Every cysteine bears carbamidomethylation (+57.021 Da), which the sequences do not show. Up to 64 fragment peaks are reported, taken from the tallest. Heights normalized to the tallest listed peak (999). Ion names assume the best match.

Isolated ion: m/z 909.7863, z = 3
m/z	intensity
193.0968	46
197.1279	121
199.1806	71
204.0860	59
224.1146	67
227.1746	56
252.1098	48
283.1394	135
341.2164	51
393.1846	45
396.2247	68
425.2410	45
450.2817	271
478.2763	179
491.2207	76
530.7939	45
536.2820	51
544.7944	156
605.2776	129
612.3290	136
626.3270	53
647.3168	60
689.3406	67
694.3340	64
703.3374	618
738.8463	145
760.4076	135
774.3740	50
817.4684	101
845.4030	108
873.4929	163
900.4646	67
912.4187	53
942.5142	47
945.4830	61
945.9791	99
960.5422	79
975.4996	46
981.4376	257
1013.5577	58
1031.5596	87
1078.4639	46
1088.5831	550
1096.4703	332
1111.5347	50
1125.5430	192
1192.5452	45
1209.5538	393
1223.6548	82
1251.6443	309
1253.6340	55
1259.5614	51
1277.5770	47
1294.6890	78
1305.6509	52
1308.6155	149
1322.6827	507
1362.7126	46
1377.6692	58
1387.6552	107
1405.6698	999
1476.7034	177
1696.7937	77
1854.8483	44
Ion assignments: 536.2820 = y8-17^2+ | 544.7944 = y8^2+ | 626.3270 = y9^2+ | 1088.5831 = y8 | 1251.6443 = y9
Possible sequences:
- EVWNTYELDLVNYQNKCR[Deamidated]LIR | 20%
- EVWNTYELDLVNYQ[Deamidated]NKCRLIR | 10%
- EVWNTYELDLVNYQN[Deamidated]KCRLIR | 5%
- something unlisted | 65%
The doubt is over which residue is modified.

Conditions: The sample derives from Homo sapiens. Recorded for this sample: material: healthy skin; clinical group: healthy volunteer. Cleavage enzyme: trypsin. The fragmentation method was HCD, and the measurements were made on Q Exactive.